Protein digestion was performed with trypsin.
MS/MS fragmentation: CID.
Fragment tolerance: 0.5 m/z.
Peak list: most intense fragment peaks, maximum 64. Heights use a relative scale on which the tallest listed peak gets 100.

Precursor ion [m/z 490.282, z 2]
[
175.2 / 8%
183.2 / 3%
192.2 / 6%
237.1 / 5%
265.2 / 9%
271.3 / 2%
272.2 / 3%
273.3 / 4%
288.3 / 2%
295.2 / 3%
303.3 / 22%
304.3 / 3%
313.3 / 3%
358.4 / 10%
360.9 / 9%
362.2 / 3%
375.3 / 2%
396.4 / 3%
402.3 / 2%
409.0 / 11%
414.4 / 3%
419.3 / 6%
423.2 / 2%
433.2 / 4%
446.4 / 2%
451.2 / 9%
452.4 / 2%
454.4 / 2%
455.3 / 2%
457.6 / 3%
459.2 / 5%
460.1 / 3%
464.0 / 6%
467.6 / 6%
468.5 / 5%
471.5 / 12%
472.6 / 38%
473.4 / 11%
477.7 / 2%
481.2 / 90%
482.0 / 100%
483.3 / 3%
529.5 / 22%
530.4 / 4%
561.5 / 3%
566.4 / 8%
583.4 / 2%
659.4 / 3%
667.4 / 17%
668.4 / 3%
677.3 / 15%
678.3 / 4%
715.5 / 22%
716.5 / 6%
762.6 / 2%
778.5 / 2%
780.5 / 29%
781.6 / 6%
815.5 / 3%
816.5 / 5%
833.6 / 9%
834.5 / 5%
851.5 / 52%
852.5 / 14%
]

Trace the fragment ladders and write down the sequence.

The precursor ion at m/z 490.282 carries charge 2+, so its neutral mass is 978.549 Da.

Reading from the C-terminal end, the y series starts at water plus a proton (19.018):
y(n) 419.3: +400.3 = a gap of unknown composition
y(n) 566.4: +147.1 = F
y(n) 667.4: +101.0 = T
y(n) 780.5: +113.1 = L/I
y(n) 851.5: +71.0 = A
From the final y ion to the whole peptide (MH+): 128.1 = K/Q

Reading the b ions from the N-terminus, with a proton (1.007) as the start:
b(n) 313.3: +312.3 = possibly R + R
b(n) 414.4: +101.1 = T
b(n) 561.5: +147.1 = F
b(n) 833.6: +272.1 = a gap of unknown composition
Gap between the last b ion and the whole peptide (MH+, less water): 127.9 = K/Q

These singly charged ions give only part of the sequence: (K/Q)ALTF{272.1}(K/Q). I and L are not distinguished.

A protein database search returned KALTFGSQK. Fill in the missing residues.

GSQ accounts for the 272.1 gap (calc. 272.112).
Peptide mass: 978.550 Da (calculated).

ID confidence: 0.99
Identified fragments: p-H2O²⁺ 481.2, y8 851.5, y7 780.5, y6 667.4, y8+i 852.5, b8 833.6, y5 566.4, y4 419.3, y7+i 781.6, b8-NH3 816.5, y6+i 668.4, b4 414.4, b5 561.5, b3 313.3, b8-H2O 815.5, b3-H2O 295.2, b2-NH3 183.2, y4-NH3 402.3